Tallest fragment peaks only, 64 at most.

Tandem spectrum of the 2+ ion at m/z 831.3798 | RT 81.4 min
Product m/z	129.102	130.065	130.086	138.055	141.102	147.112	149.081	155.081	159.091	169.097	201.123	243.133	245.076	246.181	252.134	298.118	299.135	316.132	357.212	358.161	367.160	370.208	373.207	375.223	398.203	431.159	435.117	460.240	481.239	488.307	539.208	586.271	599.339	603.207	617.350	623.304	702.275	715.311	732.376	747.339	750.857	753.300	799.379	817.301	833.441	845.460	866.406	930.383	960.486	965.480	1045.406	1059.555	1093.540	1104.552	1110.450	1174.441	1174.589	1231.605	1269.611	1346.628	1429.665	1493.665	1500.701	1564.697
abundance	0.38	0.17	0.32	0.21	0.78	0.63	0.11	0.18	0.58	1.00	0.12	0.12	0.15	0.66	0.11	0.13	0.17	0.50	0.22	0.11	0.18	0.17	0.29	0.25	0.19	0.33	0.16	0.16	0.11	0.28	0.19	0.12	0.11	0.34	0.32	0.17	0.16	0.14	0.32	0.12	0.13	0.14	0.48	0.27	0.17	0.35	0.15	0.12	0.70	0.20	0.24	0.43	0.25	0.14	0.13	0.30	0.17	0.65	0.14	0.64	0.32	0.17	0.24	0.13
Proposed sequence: PAM(ox)DGDVDLDELEVK
How sure: very high, 99%
Precursor error: -3.1 ppm
Share of listed intensity explained: 75%
Backbone bonds with an ion: 14 of 14
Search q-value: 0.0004
Order not shown by the fragments: none
Peak identities: 169.097 [b_2], 141.102 [a_2], 960.486 [y_8], 246.181 [y_2], 1231.605 [y_11], 1346.628 [y_12], 147.112 [y_1], 316.132 [b_3], 799.379 [parent-CH4SO(2+)], 1059.555 [y_9], 129.102 [y_1-H2O], 845.460 [y_7], 603.207 [b_6], 431.159 [b_4], 1429.665 [y_13-CH4SO], 130.086 [y_1-NH3], 617.350 [y_5], 732.376 [y_6], 488.307 [y_4], 817.301 [b_8], 375.223 [y_3], 1500.701 [y_14-CH4SO], 1045.406 [b_10], 357.212 [y_3-H2O], 539.208 [b_6-CH4SO], 367.160 [b_4-CH4SO], 1174.589 [y_10], 1493.665 [y_13], 702.275 [b_7], 435.117 [M(ox)DGD internal], 245.076 [DE internal], 753.300 [b_8-CH4SO], 1564.697 [y_14], 298.118 [b_3-H2O], 1110.450 [b_11-CH4SO], 930.383 [b_9], 243.133 [EL internal], 747.339 [y_13(2+)], 252.134 [b_3-CH4SO], 358.161 [LDE internal], 599.339 [y_5-H2O]

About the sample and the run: Sample organism: Marchantia polymorpha. Proteolysis was carried out with trypsin. Acquisition: HCD on Orbitrap Exploris 480.